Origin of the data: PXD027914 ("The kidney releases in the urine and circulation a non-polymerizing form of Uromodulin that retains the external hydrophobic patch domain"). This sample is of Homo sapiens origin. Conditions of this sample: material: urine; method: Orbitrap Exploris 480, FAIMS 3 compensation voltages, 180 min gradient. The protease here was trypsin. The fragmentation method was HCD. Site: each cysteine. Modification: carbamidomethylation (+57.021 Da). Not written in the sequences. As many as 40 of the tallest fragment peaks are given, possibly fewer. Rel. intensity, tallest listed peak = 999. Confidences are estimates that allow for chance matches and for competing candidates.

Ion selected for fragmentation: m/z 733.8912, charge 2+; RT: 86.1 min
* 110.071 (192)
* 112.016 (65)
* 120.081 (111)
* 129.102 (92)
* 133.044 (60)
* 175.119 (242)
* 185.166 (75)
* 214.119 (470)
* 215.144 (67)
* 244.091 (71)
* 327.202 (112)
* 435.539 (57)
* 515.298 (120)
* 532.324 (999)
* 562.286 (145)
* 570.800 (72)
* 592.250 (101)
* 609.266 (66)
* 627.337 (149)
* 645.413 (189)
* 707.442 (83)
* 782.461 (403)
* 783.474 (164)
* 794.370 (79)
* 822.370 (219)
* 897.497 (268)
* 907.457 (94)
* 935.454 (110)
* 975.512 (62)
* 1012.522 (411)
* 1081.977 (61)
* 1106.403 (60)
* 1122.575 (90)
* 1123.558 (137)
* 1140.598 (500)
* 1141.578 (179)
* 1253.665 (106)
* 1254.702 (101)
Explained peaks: 175.119 = y_1 +R, 532.324 = y_4 +PFL, 645.413 = y_5 +I, 782.461 = y_6 +H, 897.497 = y_7 +D, 1012.522 = y_8 +D, 1140.598 = y_9 +Q, 570.800 = y_9(2+), 1253.665 = y_10 +I, 627.337 = y_10(2+), 214.119 = b_3 +GGV, 327.202 = b_4 +I, 822.370 = b_8, 935.454 = b_9 +I, 515.298 = y_4-NH3, 1122.575 = y_9-H2O, 1123.558 = y_9-NH3, 562.286 = y_9-NH3(2+), 244.091 = internal QD, 110.071 = Imm-H, 120.081 = Imm-F
Peptide call: GGVIQDDHIPFLR [firm]
Elemental formula: C66H103N19O19
Calculated monoisotopic mass: 1465.7678 Da
Share of listed intensity explained: 78%
Backbone bonds with an ion: 8 of 12
Protein's organism: Homo sapiens
Neutral mass: 1465.768 Da
Stretches of unproven order: G1-V3, P10-L12